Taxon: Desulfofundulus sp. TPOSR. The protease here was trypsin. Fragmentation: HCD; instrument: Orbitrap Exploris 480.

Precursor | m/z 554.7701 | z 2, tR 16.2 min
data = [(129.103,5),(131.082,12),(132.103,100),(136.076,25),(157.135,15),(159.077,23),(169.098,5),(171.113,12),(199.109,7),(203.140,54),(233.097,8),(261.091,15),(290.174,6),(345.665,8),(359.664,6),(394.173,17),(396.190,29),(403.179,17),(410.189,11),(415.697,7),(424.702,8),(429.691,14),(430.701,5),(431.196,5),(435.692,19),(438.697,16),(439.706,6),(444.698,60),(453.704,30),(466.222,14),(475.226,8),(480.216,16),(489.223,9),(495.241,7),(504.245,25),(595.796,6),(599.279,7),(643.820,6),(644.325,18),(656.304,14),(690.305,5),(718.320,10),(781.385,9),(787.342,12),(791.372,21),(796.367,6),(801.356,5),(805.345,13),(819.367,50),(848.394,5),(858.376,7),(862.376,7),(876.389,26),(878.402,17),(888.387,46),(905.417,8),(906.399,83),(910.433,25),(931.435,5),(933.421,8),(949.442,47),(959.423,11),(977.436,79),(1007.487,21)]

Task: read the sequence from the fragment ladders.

The precursor has m/z 554.7701 and charge 2+, which gives a neutral mass of 1107.526 Da.

y series, read from the C-terminus, starting from water plus a proton (19.018):
y1 132.103: +113.085 = L/I
y2 203.140: +71.037 = A
y3 290.174: +87.034 = S
y(n) 781.385: +491.211 = residues not identified by this step
y(n) 910.433: +129.048 = E
y(n) 1007.487: +97.054 = P
Remaining mass between the last y ion and MH+: 101.05 = T

b series (read from the N-terminus; start 1.007, a proton):
b2 199.109: +198.102 = possibly P + T (order not shown)
b(n) 599.279: +400.170 = residues not identified by this step
b(n) 656.304: +57.025 = G
b(n) 819.367: +163.063 = Y
b(n) 906.399: +87.032 = S
b(n) 977.436: +71.037 = A
From the last b ion to the whole peptide (MH+ - H2O): 113.09 = L/I

The complement of y 781.385 lies 271.12 from b 599.279: possibly D + R (order not shown)

So far the sequence reads TPE<gap 271.12>GYSAL, with masses in place of the unread parts. Mass does not tell L from I, so L stands for either.

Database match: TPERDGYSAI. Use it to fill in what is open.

RD weighs 271.128, for the gap of 271.12.
Its calculated mass is 1107.520 Da, and the precursor gives 1107.526.

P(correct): 99%
What each peak is: 132.103 (y1+), 203.140 (y2+), 290.174 (y3+), 781.385 (y7+), 910.433 (y8+), 1007.487 (y9+), 504.245 (y9++), 199.109 (b2+), 599.279 (b5+), 656.304 (b6+), 819.367 (b7+), 410.189 (b7++), 906.399 (b8+), 453.704 (b8++), 977.436 (b9+), 489.223 (b9++), 495.241 (y9-H2O++), 801.356 (b7-H2O+), 888.387 (b8-H2O+), 444.698 (b8-H2O++), 959.423 (b9-H2O+), 480.216 (b9-H2O++), 171.113 (a2+), 791.372 (a7+), 878.402 (a8+), 949.442 (a9+), 131.082 (int. SA-CO), 159.077 (int. SA), 718.320 (int. PERDGY), 136.076 (imm. Y)